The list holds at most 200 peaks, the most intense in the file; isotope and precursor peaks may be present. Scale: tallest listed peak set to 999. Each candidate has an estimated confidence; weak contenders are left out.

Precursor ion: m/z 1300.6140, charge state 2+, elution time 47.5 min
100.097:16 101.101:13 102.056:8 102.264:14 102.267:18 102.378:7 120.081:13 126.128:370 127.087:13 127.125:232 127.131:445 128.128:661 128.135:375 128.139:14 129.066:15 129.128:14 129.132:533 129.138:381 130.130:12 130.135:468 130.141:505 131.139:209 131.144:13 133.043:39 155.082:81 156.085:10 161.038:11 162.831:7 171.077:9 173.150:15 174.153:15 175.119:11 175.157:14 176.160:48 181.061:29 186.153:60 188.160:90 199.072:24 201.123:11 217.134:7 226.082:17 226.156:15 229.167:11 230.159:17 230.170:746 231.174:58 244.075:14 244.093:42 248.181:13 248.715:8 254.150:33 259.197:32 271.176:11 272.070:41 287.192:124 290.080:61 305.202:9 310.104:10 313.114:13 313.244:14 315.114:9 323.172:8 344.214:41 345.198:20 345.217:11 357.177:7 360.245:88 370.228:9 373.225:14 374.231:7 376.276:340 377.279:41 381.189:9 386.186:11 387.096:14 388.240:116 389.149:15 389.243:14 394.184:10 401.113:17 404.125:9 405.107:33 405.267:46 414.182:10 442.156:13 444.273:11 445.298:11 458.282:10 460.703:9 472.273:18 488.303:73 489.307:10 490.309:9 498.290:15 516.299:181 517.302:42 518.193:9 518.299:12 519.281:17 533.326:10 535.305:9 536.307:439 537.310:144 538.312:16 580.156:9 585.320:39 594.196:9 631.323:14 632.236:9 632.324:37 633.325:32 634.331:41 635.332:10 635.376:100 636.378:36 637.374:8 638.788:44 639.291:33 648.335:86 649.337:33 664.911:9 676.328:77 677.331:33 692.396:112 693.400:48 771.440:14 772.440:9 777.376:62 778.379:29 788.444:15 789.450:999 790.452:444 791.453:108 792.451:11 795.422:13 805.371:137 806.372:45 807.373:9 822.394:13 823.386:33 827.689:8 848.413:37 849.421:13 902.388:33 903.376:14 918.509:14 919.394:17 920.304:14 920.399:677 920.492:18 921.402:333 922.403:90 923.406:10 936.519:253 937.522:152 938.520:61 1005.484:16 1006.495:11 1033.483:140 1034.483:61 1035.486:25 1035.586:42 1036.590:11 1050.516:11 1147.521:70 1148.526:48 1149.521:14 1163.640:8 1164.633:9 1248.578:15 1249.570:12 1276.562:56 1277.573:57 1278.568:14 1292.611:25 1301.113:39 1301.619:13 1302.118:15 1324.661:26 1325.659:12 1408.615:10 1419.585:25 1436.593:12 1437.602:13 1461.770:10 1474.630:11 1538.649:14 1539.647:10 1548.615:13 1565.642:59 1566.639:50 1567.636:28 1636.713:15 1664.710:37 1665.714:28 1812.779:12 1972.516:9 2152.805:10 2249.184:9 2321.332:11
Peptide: (tmt)-GTQC(cam)EDINEC(cam)EVFPGVC(cam)K(tmt) (prob. 99%)
Formula: C103[13C]8H176N26[15N]2O37S3; Error: +0.5 ppm; Explained intensity: 88%; Protein match: Fibrillin-1 (Fbn1, Q61554); Organism: Mus musculus; Residues whose order the peaks leave open: none
Peak annotations: 102.056 -> imm. E, 120.081 -> imm. F, 126.128 -> tag reporter, 127.087 -> internal-PG-CO, 127.125 -> tag reporter, 127.131 -> tag reporter, 128.128 -> tag reporter, 128.135 -> tag reporter, 128.139 -> tag reporter, 129.128 -> tag reporter, 129.132 -> tag reporter, 129.138 -> tag reporter, 130.130 -> tag reporter, 130.135 -> tag reporter, 130.141 -> tag reporter, 131.139 -> tag reporter, 131.144 -> tag reporter, 133.043 -> imm. C(cam), 155.082 -> internal-PG, 156.085 -> internal-PG 13C, 226.082 -> internal-NE-H2O, 230.170 -> intact tag, 231.174 -> intact tag 13C, 244.093 -> internal-NE, 254.150 -> internal-PGV, 259.197 -> a1, 272.070 -> internal-C(cam)E-H2O, 287.192 -> b1, 290.080 -> internal-C(cam)E, 357.177 -> internal-INE, 360.245 -> a2, 370.228 -> b2-H2O, 376.276 -> y1, 377.279 -> y1 13C, 387.096 -> internal-C(cam)ED-H2O, 388.240 -> b2, 389.149 -> internal-C(cam)EV, 389.243 -> b2 13C, 404.125 -> internal-NEC(cam), 405.107 -> internal-C(cam)ED, 414.182 -> internal-PGVC(cam), 488.303 -> a3, 489.307 -> a3 13C, 498.290 -> b3-H2O, 516.299 -> b3, 517.302 -> b3 13C, 518.193 -> internal-C(cam)EDI, 518.299 -> y2-H2O, 519.281 -> y2-NH3, 536.307 -> y2, 537.310 -> y2 13C, 538.312 -> y2 13C2, 635.376 -> y3, 636.378 -> y3 13C, 648.335 -> a4, 649.337 -> a4 13C, 676.328 -> b4, 677.331 -> b4 13C, 692.396 -> y4, 693.400 -> y4 13C, 777.376 -> a5, 778.379 -> a5 13C, 789.450 -> y5, 790.452 -> y5 13C, 791.453 -> y5 13C2, 792.451 -> y5 13C3, 805.371 -> b5, 806.372 -> b5 13C, 807.373 -> b5 13C2, 902.388 -> b6-H2O, 903.376 -> b6-NH3, 920.399 -> b6, 921.402 -> b6 13C, 922.403 -> b6 13C2, 923.406 -> b6 13C3, 936.519 -> y6, 937.522 -> y6 13C, 938.520 -> y6 13C2, 1005.484 -> a7, 1006.495 -> a7 13C, 1033.483 -> b7, 1034.483 -> b7 13C, 1035.486 -> b7 13C2, 1035.586 -> y7, 1036.590 -> y7 13C, 1147.521 -> b8, 1148.526 -> b8 13C, 1149.521 -> b8 13C2, 1164.633 -> y8, 1248.578 -> a9, 1249.570 -> a9 13C, 1276.562 -> b9, 1277.573 -> b9 13C, 1278.568 -> b9 13C2, 1324.661 -> y9, 1325.659 -> y9 13C, 1419.585 -> b10-NH3, 1436.593 -> b10, 1437.602 -> b10 13C, 1548.615 -> b11-NH3, 1565.642 -> b11, 1566.639 -> b11 13C, 1567.636 -> b11 13C2, 1636.713 -> a12, 1664.710 -> b12, 1665.714 -> b12 13C

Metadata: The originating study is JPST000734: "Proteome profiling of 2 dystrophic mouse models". The origin of the sample is Mus musculus. Conditions of this sample: strain: C57BL/6 background; material: tibialis anterior muscle; health: mixed: healthy and Duchenne muscular dystrophy models; multiplexed genotypes: wild type, mdx, mdx52 (3 mice each); fraction: IEF fraction 21. Proteolysis: trypsin. Mass spectrometer: Q Exactive. Fragmentation method: HCD.